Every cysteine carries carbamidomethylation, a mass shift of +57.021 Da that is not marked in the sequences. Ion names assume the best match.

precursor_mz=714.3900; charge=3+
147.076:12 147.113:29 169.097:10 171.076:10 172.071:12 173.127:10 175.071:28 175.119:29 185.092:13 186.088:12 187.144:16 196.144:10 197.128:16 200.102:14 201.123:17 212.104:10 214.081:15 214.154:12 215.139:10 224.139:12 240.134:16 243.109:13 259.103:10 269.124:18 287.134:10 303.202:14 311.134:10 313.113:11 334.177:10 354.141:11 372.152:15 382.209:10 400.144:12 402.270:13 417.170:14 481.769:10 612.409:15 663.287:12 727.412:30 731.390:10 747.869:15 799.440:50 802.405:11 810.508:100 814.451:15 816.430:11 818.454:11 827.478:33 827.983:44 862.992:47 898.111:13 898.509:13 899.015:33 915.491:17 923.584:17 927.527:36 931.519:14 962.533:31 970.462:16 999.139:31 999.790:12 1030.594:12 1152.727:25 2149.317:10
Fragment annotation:
mz,ion
147.08,a2
147.11,y1
175.07,b2
214.08,b3-18
243.11,internal GNA
259.10,internal SGN
303.20,y3
400.14,b5-17
402.27,y4
417.17,b5
612.41,y6
810.51,y8
827.48,y17^2
827.98,y17^2 M+1
862.99,y18^2
898.51,y19^2
923.58,y9
1152.73,y11
Top hit: SSGNAATSGNAATKIPTPIVGVK
Estimated confidence: 99%
Molecular formula: C91H157N27O32
Precursor error: -0.3 ppm
From protein: Poly(A) polymerase alpha (PAPOLA, P51003)
Location: 628-650
Organism: Homo sapiens
Order taken from the database: G3-N4, T7-A12, T13-K14, P16-T17, P18-I19, G21-V22

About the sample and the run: Sample source (organism): Homo sapiens. Enzyme used for proteolysis: trypsin. The method of fragmentation was HCD.